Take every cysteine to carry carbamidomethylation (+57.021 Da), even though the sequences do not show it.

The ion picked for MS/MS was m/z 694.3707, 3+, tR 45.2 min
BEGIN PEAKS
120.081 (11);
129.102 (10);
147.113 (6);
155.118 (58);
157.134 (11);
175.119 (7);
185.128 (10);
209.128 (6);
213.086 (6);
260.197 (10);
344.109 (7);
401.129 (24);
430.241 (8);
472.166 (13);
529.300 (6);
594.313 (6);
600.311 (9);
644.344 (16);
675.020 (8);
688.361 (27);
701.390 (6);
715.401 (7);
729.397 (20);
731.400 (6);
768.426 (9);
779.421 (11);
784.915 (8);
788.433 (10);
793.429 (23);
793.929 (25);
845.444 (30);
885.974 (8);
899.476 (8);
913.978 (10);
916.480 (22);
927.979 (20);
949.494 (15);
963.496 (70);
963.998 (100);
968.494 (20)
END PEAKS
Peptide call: (ac)-LAGPDQGITEILMNRPSAR
Reliability: 90%
Mods: acetylation on the N-terminus; Elemental formula: C88H149N27O29S; Calculated monoisotopic mass: 2080.0735 Da; Mass error: +8.0 ppm; Explained intensity: 49%; Cleavages seen: 8 of 18; Organism: Homo sapiens; Observed mass: 2080.090 Da; Order not shown by the fragments: G3-D5, G7-I8, T9-E10, I11-R15, P16-A18
Labelled peaks: 175.119 is y1; 209.128 is b2-H2O; 430.241 is y4; 529.300 is y9++; 644.344 is y11++; 688.361 is p-H2O+++; 729.397 is y13++; 784.915 is y14-NH3++; 793.429 is y14++; 793.929 is y14++ iso1; 927.979 is y17++; 963.496 is y18++; 963.998 is y18++ iso1

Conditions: The biological source of the sample is Homo sapiens. Note that fragmentation was by HCD.